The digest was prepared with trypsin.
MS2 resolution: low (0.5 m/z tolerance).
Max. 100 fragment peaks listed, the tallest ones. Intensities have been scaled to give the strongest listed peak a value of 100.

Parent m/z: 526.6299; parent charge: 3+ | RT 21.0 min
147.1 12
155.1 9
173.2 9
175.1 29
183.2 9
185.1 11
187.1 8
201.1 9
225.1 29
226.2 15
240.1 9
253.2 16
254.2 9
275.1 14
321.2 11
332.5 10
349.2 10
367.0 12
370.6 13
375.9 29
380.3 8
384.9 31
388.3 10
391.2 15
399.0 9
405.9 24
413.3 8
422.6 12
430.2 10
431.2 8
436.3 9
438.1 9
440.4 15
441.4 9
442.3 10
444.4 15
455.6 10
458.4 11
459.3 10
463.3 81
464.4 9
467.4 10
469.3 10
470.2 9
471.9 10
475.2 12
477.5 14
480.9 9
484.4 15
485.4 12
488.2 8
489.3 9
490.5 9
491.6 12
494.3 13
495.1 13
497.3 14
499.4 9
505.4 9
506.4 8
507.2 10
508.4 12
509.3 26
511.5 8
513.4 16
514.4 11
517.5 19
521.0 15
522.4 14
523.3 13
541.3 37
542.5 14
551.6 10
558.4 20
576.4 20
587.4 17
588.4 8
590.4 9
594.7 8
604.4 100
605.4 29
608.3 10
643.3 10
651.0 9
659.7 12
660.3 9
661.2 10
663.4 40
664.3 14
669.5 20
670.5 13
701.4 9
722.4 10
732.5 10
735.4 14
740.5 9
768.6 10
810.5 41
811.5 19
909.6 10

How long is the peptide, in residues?
A total of 14 residues.

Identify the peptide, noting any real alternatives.
1) RPTSVKVFSGKSER [0.99]

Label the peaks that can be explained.
175.1 [y1+], 384.9 [b7++], 391.2 [y3+], 405.9 [y7++], 442.3 [b4+], 458.4 [b8++], 541.3 [b5+], 558.4 [y5-H2O+], 576.4 [y5+], 663.4 [y6+], 664.3 [y6+ isotope], 669.5 [b6+], 768.6 [b7+], 810.5 [y7+], 811.5 [y7+ isotope], 909.6 [y8+]

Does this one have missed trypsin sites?
Cleavage did not occur after K6 and K11; the total is 2.